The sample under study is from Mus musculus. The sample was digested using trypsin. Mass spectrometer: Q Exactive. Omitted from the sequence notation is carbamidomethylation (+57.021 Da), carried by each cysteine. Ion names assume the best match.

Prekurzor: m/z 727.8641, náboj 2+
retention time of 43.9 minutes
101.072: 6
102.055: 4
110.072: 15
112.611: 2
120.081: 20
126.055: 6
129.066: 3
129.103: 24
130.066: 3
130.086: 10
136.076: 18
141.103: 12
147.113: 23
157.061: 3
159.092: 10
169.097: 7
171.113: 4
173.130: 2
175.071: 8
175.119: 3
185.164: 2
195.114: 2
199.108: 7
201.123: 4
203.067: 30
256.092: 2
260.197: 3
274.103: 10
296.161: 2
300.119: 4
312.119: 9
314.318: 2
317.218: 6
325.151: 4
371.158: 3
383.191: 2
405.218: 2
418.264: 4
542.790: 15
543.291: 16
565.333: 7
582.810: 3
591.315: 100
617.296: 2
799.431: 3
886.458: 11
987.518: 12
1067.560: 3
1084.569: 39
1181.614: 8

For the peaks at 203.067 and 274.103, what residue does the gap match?
Spacing 71.036 -> alanine (A), residue mass 71.037.

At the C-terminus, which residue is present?
Lysine, written K.

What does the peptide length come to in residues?
Its length is 14 residues.

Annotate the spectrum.
- Imm-F, 120.081
- y1-H2O, 129.103
- y1-NH3, 130.086
- int. AP-CO, 141.103
- y1, 147.113
- int. AP, 169.097
- int. GL, 171.113
- a2, 175.071
- int. PP, 195.114
- int. PT, 199.108
- b2, 203.067
- b3-H2O, 256.092
- y2, 260.197
- b3, 274.103
- int. PPT, 296.161
- y3, 317.218
- b4, 371.158
- int. PPTS, 383.191
- y4, 418.264
- y10^2, 542.790
- y10^2 isotope, 543.291
- y5, 565.333
- y11^2, 591.315
- int. PPTSSF, 617.296
- y7, 799.431
- y8, 886.458
- y9, 987.518
- y10, 1084.569
- y11, 1181.614

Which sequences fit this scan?
SDAPPTSSFFTGLK (firm, 99%)

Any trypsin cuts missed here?
Count: 0.